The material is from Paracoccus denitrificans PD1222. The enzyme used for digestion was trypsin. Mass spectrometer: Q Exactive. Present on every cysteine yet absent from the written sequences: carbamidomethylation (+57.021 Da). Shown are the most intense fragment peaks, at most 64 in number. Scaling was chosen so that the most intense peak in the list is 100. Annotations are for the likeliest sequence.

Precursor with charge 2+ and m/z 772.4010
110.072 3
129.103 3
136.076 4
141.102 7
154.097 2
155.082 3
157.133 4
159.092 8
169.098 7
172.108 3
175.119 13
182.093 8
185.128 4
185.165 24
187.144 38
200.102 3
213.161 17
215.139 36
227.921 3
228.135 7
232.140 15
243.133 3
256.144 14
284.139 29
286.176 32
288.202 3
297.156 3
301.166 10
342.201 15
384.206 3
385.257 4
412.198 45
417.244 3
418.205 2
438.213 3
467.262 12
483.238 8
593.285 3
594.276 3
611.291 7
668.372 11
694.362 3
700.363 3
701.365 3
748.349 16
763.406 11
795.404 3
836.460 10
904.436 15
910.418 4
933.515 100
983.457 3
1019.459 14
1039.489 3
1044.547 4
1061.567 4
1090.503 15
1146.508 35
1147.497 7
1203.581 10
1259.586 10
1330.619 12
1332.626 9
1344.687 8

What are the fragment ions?
- 175.119: y1 +R
- 288.202: y2 +L
- 385.257: y3 +P
- 668.372: y6 +PGE
- 836.460: y8 +PA
- 933.515: y9 +P
- 467.262: y9(2+)
- 1061.567: y10 +Q
- 1344.687: y12 +PW
- 200.102: b2 +QA
- 297.156: b3 +P
- 483.238: b4 +W
- 611.291: b5 +Q
- 1044.547: y10-NH3
- 182.093: b2-H2O
- 593.285: b5-H2O
- 594.276: b5-NH3
- 172.108: a2
- 763.406: parent-H2O(2+)
- 412.198: internal PWQ
- 159.092: imm(W)

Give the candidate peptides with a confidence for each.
{"QAPWQPPAPGEPLR": "99%"}
Probably mixed in: IVELADGVSEDELR, charge 2, m/z 772.90; its peaks: b2 213.161, b3 342.201, y3 417.244, y6 748.349, y8 904.436, y9 1019.459, y10 1090.503, y11 1203.581, y12 1332.626